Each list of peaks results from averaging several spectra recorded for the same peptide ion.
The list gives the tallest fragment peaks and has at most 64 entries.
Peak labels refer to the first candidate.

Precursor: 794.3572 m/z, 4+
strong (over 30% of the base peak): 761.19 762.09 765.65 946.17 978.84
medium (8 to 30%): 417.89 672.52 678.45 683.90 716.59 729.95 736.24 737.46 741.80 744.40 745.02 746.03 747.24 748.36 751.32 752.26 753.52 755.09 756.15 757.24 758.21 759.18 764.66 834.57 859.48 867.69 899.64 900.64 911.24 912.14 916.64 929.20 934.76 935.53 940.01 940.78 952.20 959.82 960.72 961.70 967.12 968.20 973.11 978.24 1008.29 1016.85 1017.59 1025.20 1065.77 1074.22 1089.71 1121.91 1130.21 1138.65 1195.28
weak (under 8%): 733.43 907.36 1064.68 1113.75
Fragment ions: 834.57 [y7]; 417.89 [y7++]; 859.48 [y14++]; 916.64 [y15++]; 959.82 [y16++]; 1016.85 [y17++]; 1074.22 [y18++]; 1138.65 [y19++]; 1195.28 [y20++]; 978.84 [y25+++]; 899.64 [b8]; 1113.75 [b19++]; 907.36 [y15-H2O++]; 1064.68 [b19-H3PO4++]; 672.52 [b12++ or y17-H2O+++]
Hits:
  IKTENSLLENNSNENKS[Phospho]ETDNENSDKK [toss-up]
  IKTENSLLENNSNENKSET[Phospho]DNENSDKK [long shot]
  IKTENSLLENNSNENKSETDNENS[Phospho]DKK [long shot]
  IKTENSLLENNS[Phospho]NENKSETDNENSDKK [long shot]
These differ only in where the modification sits.

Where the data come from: Sample species: Plasmodium falciparum. Precursors were fragmented using CID. Low-resolution MS/MS; allow 0.5 m/z on fragment masses.